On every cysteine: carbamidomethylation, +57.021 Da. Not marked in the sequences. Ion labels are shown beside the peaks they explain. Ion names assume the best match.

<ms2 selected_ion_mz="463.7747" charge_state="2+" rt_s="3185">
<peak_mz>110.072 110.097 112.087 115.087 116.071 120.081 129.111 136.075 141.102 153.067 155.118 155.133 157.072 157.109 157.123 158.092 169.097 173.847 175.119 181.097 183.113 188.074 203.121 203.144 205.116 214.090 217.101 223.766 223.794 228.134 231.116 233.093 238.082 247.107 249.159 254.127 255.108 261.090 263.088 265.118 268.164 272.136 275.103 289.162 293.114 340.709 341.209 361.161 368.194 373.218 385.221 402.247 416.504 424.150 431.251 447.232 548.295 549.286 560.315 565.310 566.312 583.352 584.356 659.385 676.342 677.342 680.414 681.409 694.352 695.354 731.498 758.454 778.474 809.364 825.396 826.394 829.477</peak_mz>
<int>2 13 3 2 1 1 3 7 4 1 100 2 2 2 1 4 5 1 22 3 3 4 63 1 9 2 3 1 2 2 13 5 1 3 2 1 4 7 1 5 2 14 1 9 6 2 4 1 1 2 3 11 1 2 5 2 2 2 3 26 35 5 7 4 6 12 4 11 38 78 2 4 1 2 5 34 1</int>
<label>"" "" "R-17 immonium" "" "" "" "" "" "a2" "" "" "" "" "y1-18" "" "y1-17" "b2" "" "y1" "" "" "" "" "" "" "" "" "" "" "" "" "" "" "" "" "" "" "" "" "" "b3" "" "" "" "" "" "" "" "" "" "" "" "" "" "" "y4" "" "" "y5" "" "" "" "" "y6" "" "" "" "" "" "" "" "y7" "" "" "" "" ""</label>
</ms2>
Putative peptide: PAVVISQGR
Reliability: moderate, 80%
Competing matches: anything else (very weak, 20%)

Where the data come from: Organism: Homo sapiens. The sample: material: brain tissue, entorhinal cortex; clinical group: Alzheimer's disease (Braak stage III-IV); extract: NAS-d3 chemical acetylation, unenriched peptides (global proteome and acetylome). Proteins were subjected to digestion with trypsin. Instrument used: Q Exactive HF. Fragmentation used: HCD.